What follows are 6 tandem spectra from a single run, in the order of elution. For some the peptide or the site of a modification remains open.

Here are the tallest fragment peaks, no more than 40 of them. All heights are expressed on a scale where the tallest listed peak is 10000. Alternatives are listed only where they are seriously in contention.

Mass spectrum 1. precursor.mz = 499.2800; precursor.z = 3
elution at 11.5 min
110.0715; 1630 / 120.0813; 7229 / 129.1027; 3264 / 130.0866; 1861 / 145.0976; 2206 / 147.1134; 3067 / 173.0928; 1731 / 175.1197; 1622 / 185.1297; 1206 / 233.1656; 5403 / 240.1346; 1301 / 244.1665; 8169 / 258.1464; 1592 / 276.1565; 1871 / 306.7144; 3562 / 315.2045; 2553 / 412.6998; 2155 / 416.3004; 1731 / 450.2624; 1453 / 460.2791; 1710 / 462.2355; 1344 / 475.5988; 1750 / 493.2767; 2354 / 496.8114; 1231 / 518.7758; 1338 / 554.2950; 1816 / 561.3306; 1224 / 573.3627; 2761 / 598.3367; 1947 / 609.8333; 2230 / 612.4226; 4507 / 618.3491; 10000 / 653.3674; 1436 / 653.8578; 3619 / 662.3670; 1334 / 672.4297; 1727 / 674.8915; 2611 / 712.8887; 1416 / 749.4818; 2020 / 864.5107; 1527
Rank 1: ATQKEHEVLAIEK
Match confidence: high
Other candidates: none
Theoretical neutral mass: 1494.8042 Da; Share of listed intensity explained: 42%; Backbone bonds with an ion: 9 of 12; Taxon: Nitratidesulfovibrio vulgaris
Identified fragments:
mz,ion
110.0715,imm(H)
129.1027,y1-H2O
130.0866,y1-NH3
145.0976,a2
147.1134,y1
173.0928,b2
258.1464,y2-H2O
276.1565,y2
412.6998,b7 2+
460.2791,y4
462.2355,b8 2+
475.5988,y12 3+
493.2767,prec-H2O 3+
518.7758,b9 2+
554.2950,b10 2+
573.3627,y5
598.3367,y10 2+
653.3674,y11-H2O 2+
653.8578,y11-NH3 2+
662.3670,y11 2+
672.4297,y6
712.8887,y12 2+
Probably mixed in: FLNEKDHPVLKR (3+, m/z 499.29): y1 175.1197, y3 416.3004, y5 612.4226, y6 749.4818, y7 864.5107

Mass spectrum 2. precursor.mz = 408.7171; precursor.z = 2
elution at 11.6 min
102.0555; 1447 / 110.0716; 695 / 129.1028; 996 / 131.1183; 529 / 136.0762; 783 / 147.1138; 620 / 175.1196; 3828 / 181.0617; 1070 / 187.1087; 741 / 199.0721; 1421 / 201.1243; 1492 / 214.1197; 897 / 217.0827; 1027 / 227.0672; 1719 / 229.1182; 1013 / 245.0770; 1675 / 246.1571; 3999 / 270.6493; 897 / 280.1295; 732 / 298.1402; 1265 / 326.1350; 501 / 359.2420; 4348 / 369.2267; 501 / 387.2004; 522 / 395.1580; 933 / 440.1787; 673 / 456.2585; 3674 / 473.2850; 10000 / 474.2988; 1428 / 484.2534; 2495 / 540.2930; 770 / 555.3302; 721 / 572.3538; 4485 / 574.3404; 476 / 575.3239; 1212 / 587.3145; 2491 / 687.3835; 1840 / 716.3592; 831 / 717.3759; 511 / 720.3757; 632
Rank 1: EDVNLAR
Match confidence: high
Other candidates: none
Theoretical neutral mass: 815.4137 Da; Share of listed intensity explained: 62%; Backbone bonds with an ion: 6 of 6; Taxon: Nitratidesulfovibrio vulgaris
Identified fragments:
mz,ion
102.0555,a1
175.1196,y1
214.1197,int VN
217.0827,a2
227.0672,b2-H2O
245.0770,b2
246.1571,y2
326.1350,b3-H2O
359.2420,y3
440.1787,b4-H2O
456.2585,y4-NH3
473.2850,y4
555.3302,y5-NH3
572.3538,y5
687.3835,y6

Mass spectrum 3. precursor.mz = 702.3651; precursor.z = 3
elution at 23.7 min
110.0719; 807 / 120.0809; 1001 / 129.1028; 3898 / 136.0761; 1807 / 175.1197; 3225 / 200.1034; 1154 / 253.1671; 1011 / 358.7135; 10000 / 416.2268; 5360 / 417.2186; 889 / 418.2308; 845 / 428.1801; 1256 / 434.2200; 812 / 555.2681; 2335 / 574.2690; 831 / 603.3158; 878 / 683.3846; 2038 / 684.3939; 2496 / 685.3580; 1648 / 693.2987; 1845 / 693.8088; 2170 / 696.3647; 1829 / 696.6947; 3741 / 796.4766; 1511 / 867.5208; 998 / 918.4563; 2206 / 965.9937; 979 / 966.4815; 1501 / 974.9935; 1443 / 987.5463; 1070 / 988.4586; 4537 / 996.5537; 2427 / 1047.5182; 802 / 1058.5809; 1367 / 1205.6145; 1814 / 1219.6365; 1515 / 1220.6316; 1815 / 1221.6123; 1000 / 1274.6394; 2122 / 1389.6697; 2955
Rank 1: LRENGLIAEYDDSGAIGRR
Match confidence: fairly high
Other candidates: none
Theoretical neutral mass: 2104.0661 Da; Share of listed intensity explained: 54%; Backbone bonds with an ion: 8 of 18; Taxon: Methanococcus maripaludis
Identified fragments:
mz,ion
136.0761,imm(Y)
175.1197,y1
253.1671,b2-NH3
358.7135,y7 2+
416.2268,y8 2+
555.2681,y10 2+
683.3846,b6
696.3647,prec-H2O 3+
696.6947,prec-NH3 3+
796.4766,b7
867.5208,b8
918.4563,y17 2+
965.9937,b18 2+
996.5537,b9
1274.6394,b11
1389.6697,b12

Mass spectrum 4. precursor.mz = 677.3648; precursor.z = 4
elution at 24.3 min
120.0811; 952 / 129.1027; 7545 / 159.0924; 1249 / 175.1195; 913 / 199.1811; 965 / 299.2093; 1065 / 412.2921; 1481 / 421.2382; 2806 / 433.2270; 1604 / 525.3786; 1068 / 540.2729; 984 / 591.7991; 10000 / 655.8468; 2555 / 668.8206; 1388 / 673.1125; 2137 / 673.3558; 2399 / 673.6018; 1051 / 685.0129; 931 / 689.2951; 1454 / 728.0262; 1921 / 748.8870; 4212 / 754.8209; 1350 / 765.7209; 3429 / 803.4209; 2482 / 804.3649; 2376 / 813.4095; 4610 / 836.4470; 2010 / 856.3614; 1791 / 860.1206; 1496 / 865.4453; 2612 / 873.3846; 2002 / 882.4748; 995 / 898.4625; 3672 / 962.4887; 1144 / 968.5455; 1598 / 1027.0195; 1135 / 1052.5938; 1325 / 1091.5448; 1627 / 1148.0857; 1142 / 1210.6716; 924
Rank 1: KAVLLEEQGIEWKPEDTARPSGPR
Match confidence: high
Other candidates: none
Theoretical neutral mass: 2705.4137 Da; Share of listed intensity explained: 64%; Backbone bonds with an ion: 15 of 23; Taxon: Nitratidesulfovibrio vulgaris
Identified fragments:
mz,ion
159.0924,imm(W)
175.1195,y1
299.2093,b3
412.2921,b4
421.2382,y8 2+
525.3786,b5
591.7991,y11 2+
655.8468,y12 2+
673.1125,prec-NH3 4+
685.0129,y18 3+
728.0262,y19 3+
748.8870,y13 2+
765.7209,y20 3+
803.4209,y21 3+
813.4095,y14 2+
836.4470,y22 3+
860.1206,y23 3+
898.4625,y16 2+
962.4887,y17 2+
968.5455,b9
1027.0195,y18 2+
1091.5448,y19 2+
1148.0857,y20 2+
1210.6716,b11

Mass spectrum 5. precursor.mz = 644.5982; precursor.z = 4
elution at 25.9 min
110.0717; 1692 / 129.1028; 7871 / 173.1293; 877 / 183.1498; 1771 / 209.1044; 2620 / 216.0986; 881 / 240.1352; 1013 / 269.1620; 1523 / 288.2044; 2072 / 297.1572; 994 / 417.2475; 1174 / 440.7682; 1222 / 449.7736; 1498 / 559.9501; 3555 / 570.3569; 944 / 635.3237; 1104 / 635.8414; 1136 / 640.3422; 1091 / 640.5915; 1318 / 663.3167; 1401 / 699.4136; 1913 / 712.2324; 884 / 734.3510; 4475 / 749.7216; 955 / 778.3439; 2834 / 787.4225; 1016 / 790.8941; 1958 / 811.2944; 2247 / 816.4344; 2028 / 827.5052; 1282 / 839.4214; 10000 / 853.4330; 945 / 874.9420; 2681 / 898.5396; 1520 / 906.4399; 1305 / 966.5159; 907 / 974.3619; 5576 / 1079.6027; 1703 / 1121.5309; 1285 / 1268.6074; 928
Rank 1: KSIGLAEKAPIAQFSQKDMDELR
Match confidence: low
Other candidates: KSIGLAEKAPIAQFSQKDMDEIR - low
Identified fragments under the best match:
mz,ion
216.0986,int SQ
288.2044,y2
417.2475,y3
440.7682,b9-H2O 2+
449.7736,b9 2+
559.9501,y14 3+
640.3422,prec-NH3 4+
640.5915,prec-NH3 4+ M+1
663.3167,y5
699.4136,b7
734.3510,y12 2+
749.7216,y20 3+
778.3439,y6
787.4225,y21 3+
790.8941,y13 2+
816.4344,y22 3+
827.5052,b8
839.4214,y14 2+
874.9420,y15 2+
898.5396,b9
906.4399,y7
1121.5309,y9
1268.6074,y10

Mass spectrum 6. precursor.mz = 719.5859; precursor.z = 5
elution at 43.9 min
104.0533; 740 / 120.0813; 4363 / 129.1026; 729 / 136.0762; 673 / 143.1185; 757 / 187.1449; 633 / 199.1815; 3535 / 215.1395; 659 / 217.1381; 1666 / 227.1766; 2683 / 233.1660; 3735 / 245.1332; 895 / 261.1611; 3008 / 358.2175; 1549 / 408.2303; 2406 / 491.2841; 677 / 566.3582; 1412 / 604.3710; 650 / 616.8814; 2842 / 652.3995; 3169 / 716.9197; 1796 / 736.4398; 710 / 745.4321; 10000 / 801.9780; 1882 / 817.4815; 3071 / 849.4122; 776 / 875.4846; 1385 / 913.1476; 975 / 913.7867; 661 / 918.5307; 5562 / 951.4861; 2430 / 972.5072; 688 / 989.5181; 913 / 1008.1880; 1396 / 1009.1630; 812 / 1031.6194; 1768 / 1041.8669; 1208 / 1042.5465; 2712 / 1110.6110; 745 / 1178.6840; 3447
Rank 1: IIMLTGLDDSSEVHDAFFLGEATSYIVKPIRR
Match confidence: fairly high
Other candidates: none
Theoretical neutral mass: 3592.8600 Da; Share of listed intensity explained: 70%; Backbone bonds with an ion: 15 of 31; Taxon: Nitratidesulfovibrio vulgaris
Identified fragments:
mz,ion
104.0533,imm(M)
120.0813,imm(F)
136.0762,imm(Y)
187.1449,int LT-CO
199.1815,a2
215.1395,int LT
217.1381,int IM-CO
227.1766,b2
233.1660,int FL-CO
245.1332,int IM
261.1611,int FL
358.2175,b3
408.2303,int FFL
566.3582,y9 2+
616.8814,y10 2+
652.3995,y11 2+
716.9197,y12 2+
745.4321,y13 2+
801.9780,y14 2+
849.4122,b16 2+
913.1476,y24 3+
951.4861,y25 3+
972.5072,b9
1008.1880,y27 3+
1041.8669,y28 3+
1110.6110,y19 2+

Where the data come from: Species listed for the study: Nitratidesulfovibrio vulgaris str. Hildenborough and Methanococcus maripaludis S2. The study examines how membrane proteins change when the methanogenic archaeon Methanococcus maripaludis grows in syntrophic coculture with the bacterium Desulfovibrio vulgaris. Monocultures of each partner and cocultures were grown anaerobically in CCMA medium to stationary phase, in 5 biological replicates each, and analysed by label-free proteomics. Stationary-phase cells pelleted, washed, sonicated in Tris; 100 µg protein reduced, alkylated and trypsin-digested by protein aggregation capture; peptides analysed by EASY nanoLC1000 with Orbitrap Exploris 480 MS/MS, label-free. The sample: material: whole cells; medium: CCMA medium, anaerobic, 37 °C; time: stationary phase. Protease for the digest: trypsin. Instrument and fragmentation method: Orbitrap Exploris 480, HCD.